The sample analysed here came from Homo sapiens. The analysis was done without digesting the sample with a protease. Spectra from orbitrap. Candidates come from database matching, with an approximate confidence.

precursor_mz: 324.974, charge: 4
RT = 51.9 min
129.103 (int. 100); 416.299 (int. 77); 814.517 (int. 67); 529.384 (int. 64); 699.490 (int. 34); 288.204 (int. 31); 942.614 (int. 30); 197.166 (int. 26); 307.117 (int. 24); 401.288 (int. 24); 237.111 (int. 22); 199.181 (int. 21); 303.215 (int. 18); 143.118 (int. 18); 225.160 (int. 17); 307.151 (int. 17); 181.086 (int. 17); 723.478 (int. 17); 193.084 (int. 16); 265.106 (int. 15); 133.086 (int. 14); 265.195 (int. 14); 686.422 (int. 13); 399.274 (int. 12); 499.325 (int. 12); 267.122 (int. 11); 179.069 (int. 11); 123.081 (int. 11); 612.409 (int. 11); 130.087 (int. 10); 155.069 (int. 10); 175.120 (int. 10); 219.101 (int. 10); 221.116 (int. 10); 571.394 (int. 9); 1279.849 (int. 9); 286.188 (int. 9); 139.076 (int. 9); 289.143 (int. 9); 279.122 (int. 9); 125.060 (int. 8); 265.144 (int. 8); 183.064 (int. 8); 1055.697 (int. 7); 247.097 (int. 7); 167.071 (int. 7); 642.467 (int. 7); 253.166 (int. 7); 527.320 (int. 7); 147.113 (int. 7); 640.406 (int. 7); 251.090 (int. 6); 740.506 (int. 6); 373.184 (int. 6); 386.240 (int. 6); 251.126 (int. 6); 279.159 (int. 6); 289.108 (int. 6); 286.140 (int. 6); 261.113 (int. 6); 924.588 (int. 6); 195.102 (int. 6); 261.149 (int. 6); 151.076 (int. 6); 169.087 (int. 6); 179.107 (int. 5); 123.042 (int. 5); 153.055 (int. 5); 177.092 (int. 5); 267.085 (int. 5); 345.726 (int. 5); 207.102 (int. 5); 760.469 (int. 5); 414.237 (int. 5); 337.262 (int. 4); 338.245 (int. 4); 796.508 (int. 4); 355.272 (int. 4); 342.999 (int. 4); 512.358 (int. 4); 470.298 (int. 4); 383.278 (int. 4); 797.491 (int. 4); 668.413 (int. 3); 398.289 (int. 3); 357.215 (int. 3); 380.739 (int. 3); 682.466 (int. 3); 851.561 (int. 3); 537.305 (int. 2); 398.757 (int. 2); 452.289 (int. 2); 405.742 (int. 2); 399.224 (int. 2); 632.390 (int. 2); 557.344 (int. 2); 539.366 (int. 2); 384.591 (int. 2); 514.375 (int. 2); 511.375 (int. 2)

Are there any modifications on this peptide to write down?
Modifications to report: none.

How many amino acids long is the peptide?
Number of residues: 11.

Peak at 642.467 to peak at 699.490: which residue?
The spacing of 57.023 matches glycine (G), whose residue mass is 57.021.

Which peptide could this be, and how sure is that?
KLIKDGLIIRK
ID confidence: high, 99%

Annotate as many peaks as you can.
129.103 y1-H2O
416.299 y3
814.517 y7
529.384 y4
699.490 y6
942.614 y8
303.215 y2
225.160 b2-NH3
265.195 y4 2+
399.274 y3-NH3
130.087 y1-NH3
286.188 y2-NH3
1055.697 y9
642.467 y5
147.113 y1
286.140 internal DGL
414.237 internal IKDG
337.262 b3-H2O
338.245 b3-NH3
796.508 y7-H2O
355.272 b3
512.358 y4-NH3
470.298 internal LIKD
383.278 internal IIR
797.491 y7-NH3
398.289 y3-H2O
357.215 internal IKD
682.466 y6-NH3
398.757 y7-H2O 2+
399.224 internal DGLI
511.375 y4-H2O

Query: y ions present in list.
y1, y2, y3, y4, y5, y6, y7, y8 and y9.